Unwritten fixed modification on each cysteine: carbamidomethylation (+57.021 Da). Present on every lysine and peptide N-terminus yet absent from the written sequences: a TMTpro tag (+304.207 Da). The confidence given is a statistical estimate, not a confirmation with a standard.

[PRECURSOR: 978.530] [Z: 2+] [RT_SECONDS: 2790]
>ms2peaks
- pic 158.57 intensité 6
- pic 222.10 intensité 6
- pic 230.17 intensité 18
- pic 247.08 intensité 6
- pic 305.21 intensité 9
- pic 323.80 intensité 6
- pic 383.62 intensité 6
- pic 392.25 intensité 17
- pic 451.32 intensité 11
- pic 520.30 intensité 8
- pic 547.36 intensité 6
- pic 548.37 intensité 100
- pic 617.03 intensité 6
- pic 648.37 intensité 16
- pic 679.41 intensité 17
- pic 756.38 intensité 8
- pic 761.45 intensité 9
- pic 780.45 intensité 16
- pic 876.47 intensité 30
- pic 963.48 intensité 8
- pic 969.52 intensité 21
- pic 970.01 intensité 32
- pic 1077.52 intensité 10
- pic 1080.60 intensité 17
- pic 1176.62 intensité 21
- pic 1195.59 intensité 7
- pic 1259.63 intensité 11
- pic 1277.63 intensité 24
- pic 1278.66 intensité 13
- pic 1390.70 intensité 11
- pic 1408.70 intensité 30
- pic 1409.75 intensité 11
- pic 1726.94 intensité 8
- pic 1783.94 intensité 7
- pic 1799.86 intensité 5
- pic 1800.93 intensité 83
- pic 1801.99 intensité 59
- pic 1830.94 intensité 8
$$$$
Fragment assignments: 451.32 y1; 548.37 y2; 679.41 y3; 780.45 y4; 1080.60 y7; 392.25 b1; 520.30 b2; 648.37 b3; 761.45 b4; 876.47 b5; 1176.62 b8; 1408.70 b10; 1390.70 b10-H2O; 969.52 parent-H2O^2; 970.01 parent-NH3^2; 305.21 tag ion
Candidate peptides:
1. SQQLDSNVTMPK	99%
Calculated mass: 1955.0643 Da; Matched intensity: 53%; Bonds covered: 9 of 11; Protein match: Gem-associated protein 2 (GEMIN2, O14893); Organism: Homo sapiens; Residues whose order the peaks leave open: S6-V8

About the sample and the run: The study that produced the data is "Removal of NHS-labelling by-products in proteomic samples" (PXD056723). Species listed for the study: Homo sapiens and Bos taurus. Experimental condition: strain: Expi293; material: cell line tryptic peptides; treatment: Tris quench. For digestion, trypsin was used. How were the spectra acquired? On Orbitrap Ascend, using HCD.